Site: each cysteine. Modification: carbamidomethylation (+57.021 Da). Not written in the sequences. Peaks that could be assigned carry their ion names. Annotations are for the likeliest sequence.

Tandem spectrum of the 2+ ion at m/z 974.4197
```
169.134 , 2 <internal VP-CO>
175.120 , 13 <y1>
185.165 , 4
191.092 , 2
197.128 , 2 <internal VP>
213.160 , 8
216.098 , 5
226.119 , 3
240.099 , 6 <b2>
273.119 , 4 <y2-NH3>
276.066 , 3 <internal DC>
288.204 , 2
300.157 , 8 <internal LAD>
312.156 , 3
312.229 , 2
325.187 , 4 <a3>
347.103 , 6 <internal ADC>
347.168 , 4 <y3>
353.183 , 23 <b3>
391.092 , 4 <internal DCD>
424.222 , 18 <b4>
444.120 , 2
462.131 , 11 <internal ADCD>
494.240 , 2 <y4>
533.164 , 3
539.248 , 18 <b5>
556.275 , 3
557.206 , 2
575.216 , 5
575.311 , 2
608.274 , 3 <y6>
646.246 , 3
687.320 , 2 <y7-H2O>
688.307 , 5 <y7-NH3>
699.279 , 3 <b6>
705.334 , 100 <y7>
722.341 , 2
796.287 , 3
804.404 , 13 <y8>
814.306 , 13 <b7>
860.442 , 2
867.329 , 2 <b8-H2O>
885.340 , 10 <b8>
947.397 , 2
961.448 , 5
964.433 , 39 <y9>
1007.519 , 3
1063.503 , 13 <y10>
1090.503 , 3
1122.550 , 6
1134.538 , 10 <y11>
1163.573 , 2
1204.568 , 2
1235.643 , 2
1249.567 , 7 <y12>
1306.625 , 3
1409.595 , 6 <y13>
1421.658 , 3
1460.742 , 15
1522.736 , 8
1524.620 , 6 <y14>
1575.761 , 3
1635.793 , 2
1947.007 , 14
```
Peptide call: [Gln->pyro-Glu]-QQLADCDAVCVPGGFGDR
ID confidence: 0.99
Calculated mass: 1946.8251 Da | Precursor mass error: -0.1 ppm | Bond coverage: 14 of 17 | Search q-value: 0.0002 | Observed mass: 1946.825 Da

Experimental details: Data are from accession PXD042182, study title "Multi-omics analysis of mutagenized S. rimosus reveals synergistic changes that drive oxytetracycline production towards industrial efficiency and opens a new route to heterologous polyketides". The sample derives from Streptomyces rimosus subsp. rimosus. The sample: material: cells. Cleavage enzyme: trypsin. The experiment used Q Exactive HF as its mass spectrometer. Where isotope peaks gave a fragment's charge, it was converted to its singly charged m/z.